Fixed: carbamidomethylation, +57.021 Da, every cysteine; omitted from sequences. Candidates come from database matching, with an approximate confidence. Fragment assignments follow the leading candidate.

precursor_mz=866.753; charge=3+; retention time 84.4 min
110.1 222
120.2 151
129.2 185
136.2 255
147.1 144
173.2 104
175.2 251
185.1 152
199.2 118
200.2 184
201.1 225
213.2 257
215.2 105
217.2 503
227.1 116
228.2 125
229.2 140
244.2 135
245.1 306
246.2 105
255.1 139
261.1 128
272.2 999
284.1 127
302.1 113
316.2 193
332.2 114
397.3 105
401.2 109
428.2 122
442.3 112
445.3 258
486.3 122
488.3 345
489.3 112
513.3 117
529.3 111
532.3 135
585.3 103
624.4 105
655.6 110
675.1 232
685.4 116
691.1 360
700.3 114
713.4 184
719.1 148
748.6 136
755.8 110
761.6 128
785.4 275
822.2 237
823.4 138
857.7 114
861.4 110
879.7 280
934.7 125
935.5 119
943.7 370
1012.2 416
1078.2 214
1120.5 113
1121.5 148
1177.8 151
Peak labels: 175.2 is y1 +R; 272.2 is y2 +P; 401.2 is y3 +E; 488.3 is y4 +S; 700.3 is y6 +PD; 655.6 is y11^2; 691.1 is y12^2 +A; 748.6 is y13^2 +D; 822.2 is y14^2 +F; 879.7 is y15^2 +D; 943.7 is y16^2 +Q; 1012.2 is y17^2 +H; 1177.8 is y20^2 +AEM; 245.1 is b2 +MI; 316.2 is b3 +A; 445.3 is b4 +E; 713.4 is b6 +MH; 585.3 is y5-18; 227.1 is b2-18; 217.2 is a2; 685.4 is a6; 110.1 is imm H; 120.2 is imm F; 489.3 is y4 isotope
Best match: MIAEMHQDFDALNILRPDSEPR (confidence 99%)
Mods: none; Calculated monoisotopic mass: 2597.2366 Da; Intensity explained: 52%; Measured neutral mass: 2597.237 Da; Residues the ladder does not order: M1-I2, L12-R16, P17-D18

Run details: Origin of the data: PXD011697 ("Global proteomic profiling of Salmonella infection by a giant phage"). Sample species: Salmonella phage SPN3US. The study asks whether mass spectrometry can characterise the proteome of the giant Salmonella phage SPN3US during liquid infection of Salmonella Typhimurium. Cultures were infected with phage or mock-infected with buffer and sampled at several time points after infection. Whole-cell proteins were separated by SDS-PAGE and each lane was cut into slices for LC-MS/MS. Conditions of this sample: material: cells; medium: M9CA medium with glucose. Protease for the digest: trypsin. Instrument used: Orbitrap Fusion Lumos. Expect fragment mass errors of up to 0.5 m/z.